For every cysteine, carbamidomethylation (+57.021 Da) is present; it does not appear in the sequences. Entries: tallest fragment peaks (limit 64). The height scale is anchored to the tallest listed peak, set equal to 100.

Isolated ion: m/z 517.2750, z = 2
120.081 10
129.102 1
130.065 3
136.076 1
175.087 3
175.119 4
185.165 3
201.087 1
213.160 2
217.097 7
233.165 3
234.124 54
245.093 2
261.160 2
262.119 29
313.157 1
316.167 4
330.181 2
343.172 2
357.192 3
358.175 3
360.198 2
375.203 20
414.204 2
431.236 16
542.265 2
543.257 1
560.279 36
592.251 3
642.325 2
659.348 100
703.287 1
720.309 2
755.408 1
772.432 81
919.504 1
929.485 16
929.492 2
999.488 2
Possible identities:
1) NFIVEANAR, probability 99%
Molecular formula: C45H72N14O14; Calculated monoisotopic mass: 1032.5352 Da; Explained intensity: 89%; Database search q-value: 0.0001; Order not shown by the fragments: N7-A8
Peaks accounted for:
120.081: imm F
175.119: y1
185.165: int IV-CO
201.087: int EA
213.160: int IV
233.165: int FI-CO
234.124: a2
245.093: b2-NH3
261.160: int FI
262.119: b2
330.181: y6 2+
343.172: y3-NH3
357.192: b3-H2O
358.175: b3-NH3
360.198: y3
375.203: b3
431.236: y4
542.265: y5-H2O
543.257: y5-NH3
560.279: y5
642.325: y6-NH3
659.348: y6
755.408: y7-NH3
772.432: y7
919.504: y8

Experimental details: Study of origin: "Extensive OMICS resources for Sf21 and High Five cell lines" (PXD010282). Organisms in this study: Spodoptera frugiperda and Trichoplusia ni. Recorded for this sample: strain: High Five; material: cells; extract: tryptic peptides, high pH reversed-phase prefractionated; method: MaxQuant Andromeda peak list, HCD FTMS. Digested with trypsin. These are deconvoluted peaks, so an ion of higher charge, the precursor included, can appear at its 1+ m/z.